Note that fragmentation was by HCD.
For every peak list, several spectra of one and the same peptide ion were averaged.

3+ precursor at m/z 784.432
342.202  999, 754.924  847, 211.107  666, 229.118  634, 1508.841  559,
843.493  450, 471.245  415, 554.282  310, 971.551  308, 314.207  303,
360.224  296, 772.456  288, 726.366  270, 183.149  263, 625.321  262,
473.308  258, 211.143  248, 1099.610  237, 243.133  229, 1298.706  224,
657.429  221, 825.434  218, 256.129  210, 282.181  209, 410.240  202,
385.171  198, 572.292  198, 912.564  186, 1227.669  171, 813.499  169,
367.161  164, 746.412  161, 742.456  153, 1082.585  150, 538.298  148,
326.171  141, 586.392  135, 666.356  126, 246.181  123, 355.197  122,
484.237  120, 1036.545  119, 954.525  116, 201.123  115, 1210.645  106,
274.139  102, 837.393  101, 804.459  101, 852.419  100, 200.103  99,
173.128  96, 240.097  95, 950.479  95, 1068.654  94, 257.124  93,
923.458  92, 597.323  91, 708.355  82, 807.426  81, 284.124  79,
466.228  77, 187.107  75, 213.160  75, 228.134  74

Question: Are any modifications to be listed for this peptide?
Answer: Yes, the peptide has acetylation on the N-terminus and deamidation on N16.

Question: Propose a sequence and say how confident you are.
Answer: [Acetyl]-SVIETATVPLAQQQAN[Deamidated]ALLNVK
Estimated confidence: almost certain, 99%
Other candidates: none in contention

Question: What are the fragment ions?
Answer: {"342.202": "b3", "754.924": "y14++", "211.107": "b2-H2O", "229.118": "b2", "843.493": "y8", "471.245": "b4", "554.282": "b5-H2O", "971.551": "y9", "314.207": "a3", "360.224": "y3", "772.456": "y7", "726.366": "b7-H2O", "183.149": "int. PL-CO", "625.321": "b6-H2O", "473.308": "y4", "211.143": "int. PL", "1099.610": "y10", "243.133": "int. IE", "1298.706": "y12", "657.429": "y6", "825.434": "b8-H2O", "256.129": "int. TAT-H2O", "282.181": "int. PLA", "410.240": "int. PLAQ", "572.292": "b5", "1227.669": "y11", "746.412": "y14-NH3++", "1082.585": "y10-NH3", "538.298": "int. PLAQQ", "586.392": "y5", "666.356": "int. PLAQQQ", "246.181": "y2", "954.525": "y9-NH3", "201.123": "a2", "1210.645": "y11-NH3", "274.139": "int. TAT", "804.459": "y15++", "200.103": "int. AQ", "257.124": "int. QQ", "213.160": "int. VI", "228.134": "int. LN"}

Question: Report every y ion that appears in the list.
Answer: y2, y3, y4, y5, y6, y7, y8, y9, y10, y11, y12, y14 and y15.